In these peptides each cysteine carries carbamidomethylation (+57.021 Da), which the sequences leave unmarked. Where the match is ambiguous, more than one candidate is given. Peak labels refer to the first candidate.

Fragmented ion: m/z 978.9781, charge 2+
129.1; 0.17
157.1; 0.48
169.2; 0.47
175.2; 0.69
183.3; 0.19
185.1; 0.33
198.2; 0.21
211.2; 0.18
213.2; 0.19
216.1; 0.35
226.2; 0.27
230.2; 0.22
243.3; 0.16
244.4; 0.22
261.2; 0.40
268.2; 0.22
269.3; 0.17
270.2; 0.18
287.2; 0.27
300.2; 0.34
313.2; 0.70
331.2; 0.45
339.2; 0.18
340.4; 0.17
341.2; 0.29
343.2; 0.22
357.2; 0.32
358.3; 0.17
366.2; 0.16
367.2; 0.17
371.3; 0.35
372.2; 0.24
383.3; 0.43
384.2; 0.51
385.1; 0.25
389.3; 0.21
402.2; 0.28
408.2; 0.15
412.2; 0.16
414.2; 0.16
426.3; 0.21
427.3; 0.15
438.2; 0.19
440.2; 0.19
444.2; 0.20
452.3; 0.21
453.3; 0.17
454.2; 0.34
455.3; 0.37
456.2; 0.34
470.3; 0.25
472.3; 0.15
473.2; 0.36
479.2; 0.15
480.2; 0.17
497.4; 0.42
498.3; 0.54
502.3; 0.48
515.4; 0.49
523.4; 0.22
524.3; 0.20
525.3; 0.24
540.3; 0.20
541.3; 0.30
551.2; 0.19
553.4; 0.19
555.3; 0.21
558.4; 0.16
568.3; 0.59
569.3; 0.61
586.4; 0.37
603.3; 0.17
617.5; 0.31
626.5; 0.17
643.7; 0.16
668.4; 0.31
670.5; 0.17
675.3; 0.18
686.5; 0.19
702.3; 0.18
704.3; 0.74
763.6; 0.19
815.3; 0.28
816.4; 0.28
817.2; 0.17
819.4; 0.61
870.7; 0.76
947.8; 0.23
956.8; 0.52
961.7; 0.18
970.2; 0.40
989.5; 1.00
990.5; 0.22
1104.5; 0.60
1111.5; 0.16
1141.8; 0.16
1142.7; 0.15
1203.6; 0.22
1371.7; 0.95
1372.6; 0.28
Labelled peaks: y(2) = 261.2; y(3) = 389.3; y(4) = 502.3; y(5) = 617.5; y(6) = 704.3; y(7) = 819.4; y(9) = 989.5; y(10) = 1104.5; y(11) = 1203.6; y(13) = 1371.7; b(2) = 185.1; b(3) = 300.2; b(4) = 414.2; b(5) = 515.4; b(6) = 586.4; y(1)-H2O = 129.1; y(3)-H2O = 371.3; b(5)-NH3 = 498.3; b(6)-H2O = 568.3; b(6)-NH3 = 569.3; a(2) = 157.1; a(6) = 558.4; precursor-H2O(2+) = 970.2; y(9) M+1 = 990.5; y(13) M+1 = 1372.6
ID: ALDNTAPAVDGIDSDLQNK
Est. probability: 0.99
PTMs: none | Formula: C81H133N23O33 | Calculated monoisotopic mass: 1955.9436 Da | Precursor mass error: -1.0 ppm | Neutral mass: 1955.942 Da | Order not shown by the fragments: A1-L2, P7-A8, G11-I12, N18-K19

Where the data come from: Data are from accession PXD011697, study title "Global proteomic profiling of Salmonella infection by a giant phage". Sample details: organism: Salmonella enterica serovar Typhimurium; material: cells; medium: M9CA medium with glucose. Enzymatic digestion was performed using trypsin. The peptides were measured on Orbitrap Fusion Lumos. Low-resolution MS/MS; allow 0.5 m/z on fragment masses.